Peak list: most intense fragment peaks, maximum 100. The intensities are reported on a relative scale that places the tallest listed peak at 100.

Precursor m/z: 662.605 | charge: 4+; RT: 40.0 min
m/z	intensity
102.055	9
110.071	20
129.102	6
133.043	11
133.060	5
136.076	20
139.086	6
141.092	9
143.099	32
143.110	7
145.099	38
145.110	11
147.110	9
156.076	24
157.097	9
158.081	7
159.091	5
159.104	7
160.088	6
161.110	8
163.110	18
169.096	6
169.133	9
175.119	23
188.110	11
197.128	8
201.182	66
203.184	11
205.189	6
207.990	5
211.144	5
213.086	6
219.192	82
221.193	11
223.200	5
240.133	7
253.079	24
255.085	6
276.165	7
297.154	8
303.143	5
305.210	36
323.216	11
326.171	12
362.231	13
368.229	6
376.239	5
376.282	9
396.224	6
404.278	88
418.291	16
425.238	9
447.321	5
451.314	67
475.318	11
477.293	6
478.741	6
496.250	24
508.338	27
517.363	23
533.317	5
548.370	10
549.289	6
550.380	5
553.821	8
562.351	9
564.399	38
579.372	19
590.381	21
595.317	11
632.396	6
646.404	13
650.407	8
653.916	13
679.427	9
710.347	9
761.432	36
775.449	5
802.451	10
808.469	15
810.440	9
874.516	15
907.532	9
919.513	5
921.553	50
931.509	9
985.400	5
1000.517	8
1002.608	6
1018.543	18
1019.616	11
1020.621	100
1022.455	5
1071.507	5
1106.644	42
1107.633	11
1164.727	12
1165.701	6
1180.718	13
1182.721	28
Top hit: (+304.21)-ATLPDESPAAGVPVEVC(+57.02)AAGK(+304.21) (90%)
Monoisotopic mass: 2646.4148 Da; Matched intensity: 17%; Cleavages seen: 10 of 20; Protein: TEP1-F (C7M84_021514, A0A3R7PBU1); Taxon: Penaeus vannamei; Precursor neutral mass: 2646.391 Da
Assigned peaks: 451.314 is y1; 508.338 is y2; 579.372 is y3; 650.407 is y4; 810.440 is y5; 477.293 is b2; 590.381 is b3; 802.451 is b5; 931.509 is b6; 1018.543 is b7; 562.351 is y3-NH3; 632.396 is y4-H2O; 1000.517 is b7-H2O; 102.055 is Imm-E; 133.043 is Imm-C(cam); 305.210 is intact tag

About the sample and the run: Sample organism: Penaeus vannamei. Conditions of this sample: material: hepatopancreas; treatment: white spot syndrome virus infection; time: 12 h post infection. Cleaved with trypsin. The peptides were measured on Q Exactive HF.